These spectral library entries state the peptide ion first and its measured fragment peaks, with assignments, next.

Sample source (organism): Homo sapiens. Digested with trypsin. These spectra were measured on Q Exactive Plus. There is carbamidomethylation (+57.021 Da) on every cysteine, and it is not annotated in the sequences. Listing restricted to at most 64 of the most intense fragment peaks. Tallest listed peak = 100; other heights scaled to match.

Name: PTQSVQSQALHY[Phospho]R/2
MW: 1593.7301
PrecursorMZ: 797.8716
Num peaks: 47
136.061 30
152.056 60
171.113 16 a2
175.119 19 y1
181.097 16 b2-H2O
199.107 17 b2
216.097 7 QS internal
230.113 11 TQ internal
297.156 3 QSV-H2O internal
299.135 7 TQS-H2O internal
309.154 44 b3-H2O
312.048 8
315.164 8 QSV internal
317.143 4 TQS internal
327.165 27 b3
330.059 7
349.186 8
396.188 26 b4-H2O
408.184 3
414.197 27 b4
418.147 36 y2
467.254 4
485.271 11 a5
495.254 15 b5-H2O
513.268 5 b5
533.227 9 y8-NH3^2
555.205 54 y3
634.791 9 y10^2
641.324 12 b6
668.288 39 y4
681.301 12
689.814 17 y11-H2O^2
690.308 34 y11-NH3^2
698.823 9 y11^2
722.310 6
739.324 49 y5
745.327 18
748.837 40
754.341 10
788.867 25 parent-H2O^2
850.360 19 y6-NH3
954.417 92 y7
1047.437 13
1065.450 100 y8-NH3
1181.545 34 y9
1268.570 68 y10
1379.608 15 y11-NH3
ID confidence: 0.99

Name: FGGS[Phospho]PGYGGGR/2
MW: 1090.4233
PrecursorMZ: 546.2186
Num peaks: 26
120.081 73 imm(F)
120.820 5
136.062 100
138.277 5
152.056 83
173.128 8
175.119 7 y1
196.106 5
205.097 9 b2
224.102 8
224.651 5
229.154 5
249.122 6
272.172 8
287.834 5
321.317 5
326.869 5
330.058 6
332.162 9 y7^2
346.181 22 y4
366.677 17 y8-H3PO4^2
395.185 23 y9-H3PO4^2
509.246 13 y5
566.264 24 y6
663.318 46 y7
846.381 45 y10-H3PO4
ID confidence: 0.99